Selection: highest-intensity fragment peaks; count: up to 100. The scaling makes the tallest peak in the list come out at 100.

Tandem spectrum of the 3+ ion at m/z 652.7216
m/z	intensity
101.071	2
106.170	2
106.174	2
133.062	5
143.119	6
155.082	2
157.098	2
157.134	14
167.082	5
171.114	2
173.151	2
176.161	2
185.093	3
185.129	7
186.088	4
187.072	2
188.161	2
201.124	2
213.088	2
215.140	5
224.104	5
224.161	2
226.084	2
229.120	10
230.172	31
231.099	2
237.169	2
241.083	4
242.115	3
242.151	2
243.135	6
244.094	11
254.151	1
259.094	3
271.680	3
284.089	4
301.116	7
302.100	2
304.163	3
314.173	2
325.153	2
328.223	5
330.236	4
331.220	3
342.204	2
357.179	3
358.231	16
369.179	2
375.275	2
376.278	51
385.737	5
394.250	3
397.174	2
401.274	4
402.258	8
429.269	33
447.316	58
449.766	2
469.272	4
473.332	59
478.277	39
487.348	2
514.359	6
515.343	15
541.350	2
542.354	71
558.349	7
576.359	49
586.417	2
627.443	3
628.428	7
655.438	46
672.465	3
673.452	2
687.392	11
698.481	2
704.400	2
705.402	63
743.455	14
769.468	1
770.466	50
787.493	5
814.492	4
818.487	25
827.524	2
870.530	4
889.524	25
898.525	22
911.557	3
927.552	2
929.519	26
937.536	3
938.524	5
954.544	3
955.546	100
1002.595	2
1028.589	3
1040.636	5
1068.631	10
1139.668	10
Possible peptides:
1. (tmt)-TAILDADVTGPSIPK(tmt): secure
Mods: a TMT 6/10/11-plex tag on the N-terminus and a TMT 6/10/11-plex tag on K15
Calculated monoisotopic mass: 1955.1345 Da
Error: +4.3 ppm
Matched intensity: 27%
Bonds covered: 13 of 14
Protein: Iron-sulfur cluster carrier protein (Dhaf_1985, B8FRB0)
Organism: Desulfitobacterium hafniense
Specificity: one end was not made by the enzyme
Peak identities:
224.104 int(GPS-18)
230.172 intact tag
237.169 y2^2+
242.115 int(GPS)
302.100 int(DAD)
328.223 y4-18^2+
331.220 b1
342.204 int(ILD)
376.278 y1
402.258 b2
473.332 y2
487.348 a3
515.343 b3
586.417 y3
628.428 b4
655.438 y4-18
673.452 y4
743.455 b5
814.492 b6
827.524 y6
929.519 b7
1028.589 b8

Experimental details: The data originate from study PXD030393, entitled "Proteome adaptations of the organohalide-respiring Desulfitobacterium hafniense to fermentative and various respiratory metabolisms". Sampled organism(s): Desulfitobacterium hafniense DCB-2. Sample details: strain: DCB-2; material: cells; extract: OFF-Gel peptide fraction; fraction: 01. The sample was digested using trypsin. MS instrument: Orbitrap Fusion Lumos | fragmentation: HCD.